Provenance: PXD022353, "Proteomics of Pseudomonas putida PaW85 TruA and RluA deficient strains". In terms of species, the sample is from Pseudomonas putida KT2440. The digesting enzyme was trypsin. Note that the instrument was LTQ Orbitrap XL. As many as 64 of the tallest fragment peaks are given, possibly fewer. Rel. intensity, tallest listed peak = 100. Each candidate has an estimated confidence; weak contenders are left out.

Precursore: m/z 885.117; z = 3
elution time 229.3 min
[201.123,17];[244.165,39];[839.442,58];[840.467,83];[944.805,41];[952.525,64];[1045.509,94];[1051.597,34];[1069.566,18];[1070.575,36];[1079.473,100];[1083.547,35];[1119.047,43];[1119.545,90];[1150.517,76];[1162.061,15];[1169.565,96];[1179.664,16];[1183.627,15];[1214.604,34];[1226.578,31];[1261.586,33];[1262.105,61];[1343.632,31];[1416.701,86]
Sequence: KFFPGYVLVQMEMNEGTWHLVK [probable]
Molecular formula: C125H185N29O31S2 | Theoretical neutral mass: 2652.3233 Da | Intensity explained: 28% | Backbone bonds with an ion: 8 of 21 | Protein: Transcription termination/antitermination protein NusG (nusG, Q88QP6) | Location: 59-80 | Organism: Pseudomonas putida | Order not shown by the fragments: K1-V7, N14-E15, G16-K22
Peak annotations:
[201.123,17] "n/a";[244.165,39] "n/a";[839.442,58] "b7";[840.467,83] "y7";[944.805,41] "n/a";[952.525,64] "b8";[1045.509,94] "n/a";[1051.597,34] "b9";[1069.566,18] "n/a";[1070.575,36] "n/a";[1079.473,100] "n/a";[1083.547,35] "y9";[1119.047,43] "n/a";[1119.545,90] "n/a";[1150.517,76] "n/a";[1162.061,15] "n/a";[1169.565,96] "n/a";[1179.664,16] "b10";[1183.627,15] "n/a";[1214.604,34] "y10";[1226.578,31] "n/a";[1261.586,33] "n/a";[1262.105,61] "n/a";[1343.632,31] "y11";[1416.701,86] "n/a"